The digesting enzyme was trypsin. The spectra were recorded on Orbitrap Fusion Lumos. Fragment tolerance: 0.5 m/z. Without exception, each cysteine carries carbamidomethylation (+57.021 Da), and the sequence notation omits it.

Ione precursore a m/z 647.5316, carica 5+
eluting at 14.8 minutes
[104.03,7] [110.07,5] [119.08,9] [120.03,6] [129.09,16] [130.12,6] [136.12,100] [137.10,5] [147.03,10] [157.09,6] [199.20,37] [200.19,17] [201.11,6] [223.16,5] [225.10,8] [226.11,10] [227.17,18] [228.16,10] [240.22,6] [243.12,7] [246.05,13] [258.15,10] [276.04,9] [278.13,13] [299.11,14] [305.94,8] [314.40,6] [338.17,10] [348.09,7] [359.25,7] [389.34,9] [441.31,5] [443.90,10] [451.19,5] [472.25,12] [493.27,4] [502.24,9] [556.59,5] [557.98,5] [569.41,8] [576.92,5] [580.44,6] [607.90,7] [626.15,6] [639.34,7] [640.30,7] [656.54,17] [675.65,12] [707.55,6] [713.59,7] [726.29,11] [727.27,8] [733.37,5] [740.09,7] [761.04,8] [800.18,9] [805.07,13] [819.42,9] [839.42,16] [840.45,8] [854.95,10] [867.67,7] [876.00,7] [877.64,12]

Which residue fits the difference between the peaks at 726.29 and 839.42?
The spacing of 113.13 matches leucine or isoleucine (L/I), whose residue mass is 113.08.

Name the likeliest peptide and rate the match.
LIMNPSYYNLGDVSHDSVNKFLSHLIEK - 99%

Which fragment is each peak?
104.03,imm. M
110.07,imm. H
129.09,y1-H2O
136.12,imm. Y
147.03,y1
199.20,a2
227.17,b2
258.15,y2-H2O
276.04,y2
389.34,y3
472.25,b4
502.24,y4
569.41,b5
639.34,y5
675.65,y18^3
726.29,y6
819.42,b7
839.42,y7
840.45,y7+i
877.64,y15^2

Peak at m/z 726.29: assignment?
The peak at m/z 726.29 belongs to y6, i.e. the last 6 residues (SHLIEK), charge 1+.